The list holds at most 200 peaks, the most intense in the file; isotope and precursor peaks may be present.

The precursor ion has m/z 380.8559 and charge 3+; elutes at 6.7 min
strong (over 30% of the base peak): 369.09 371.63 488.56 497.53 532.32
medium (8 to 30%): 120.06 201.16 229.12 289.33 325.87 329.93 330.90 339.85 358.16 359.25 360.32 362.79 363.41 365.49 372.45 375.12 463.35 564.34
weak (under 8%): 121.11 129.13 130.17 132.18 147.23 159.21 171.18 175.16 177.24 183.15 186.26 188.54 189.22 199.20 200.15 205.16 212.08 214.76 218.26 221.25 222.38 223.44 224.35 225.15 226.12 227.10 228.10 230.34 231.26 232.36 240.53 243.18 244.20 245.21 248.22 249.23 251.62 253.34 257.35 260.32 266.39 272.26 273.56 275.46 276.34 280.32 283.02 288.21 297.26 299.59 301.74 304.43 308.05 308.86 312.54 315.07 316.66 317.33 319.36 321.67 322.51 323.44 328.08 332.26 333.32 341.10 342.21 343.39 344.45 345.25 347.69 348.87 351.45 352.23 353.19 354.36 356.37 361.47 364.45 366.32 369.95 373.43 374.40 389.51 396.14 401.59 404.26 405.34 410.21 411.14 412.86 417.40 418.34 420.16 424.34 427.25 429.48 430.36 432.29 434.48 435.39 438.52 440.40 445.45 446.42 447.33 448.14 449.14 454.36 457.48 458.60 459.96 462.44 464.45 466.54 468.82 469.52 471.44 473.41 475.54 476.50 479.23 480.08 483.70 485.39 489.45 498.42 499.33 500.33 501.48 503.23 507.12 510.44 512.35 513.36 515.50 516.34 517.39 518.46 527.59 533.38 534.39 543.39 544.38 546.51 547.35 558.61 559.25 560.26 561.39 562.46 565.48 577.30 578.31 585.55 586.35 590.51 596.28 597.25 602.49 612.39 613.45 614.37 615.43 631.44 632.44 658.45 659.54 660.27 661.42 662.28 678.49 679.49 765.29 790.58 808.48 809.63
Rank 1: FGKEDTSQTK
P(correct): 0.99
Mods: none
Formula: C48H77N13O19
Calculated monoisotopic mass: 1139.5459 Da
Cleavages seen: 7 of 9
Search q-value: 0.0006
Measured neutral mass: 1139.546 Da
Stretches of unproven order: E4-D5, S7-Q8
What each peak is: 497.53 y9^2+, 463.35 y4, 330.90 b6-18^2+, 289.33 b5^2+, 375.12 prec-18^3+, 120.06 F immonium, 564.34 y5, 339.85 b6^2+, 358.16 y3-18, 464.45 y4 13C, 577.30 b5, 248.22 y2, 147.23 y1, 565.48 y5 13C, 808.48 y7, 205.16 b2, 578.31 b5 13C, 809.63 y7 13C

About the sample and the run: Derived from Magallana gigas. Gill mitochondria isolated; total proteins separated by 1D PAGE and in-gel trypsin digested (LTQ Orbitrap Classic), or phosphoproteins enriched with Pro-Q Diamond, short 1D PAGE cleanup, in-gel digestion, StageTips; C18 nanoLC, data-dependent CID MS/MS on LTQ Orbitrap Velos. Experimental condition: material: gill mitochondria. Enzyme used for proteolysis: trypsin. Peptides were fragmented with CID. Fragments were measured at unit resolution, so match them within 0.5 m/z.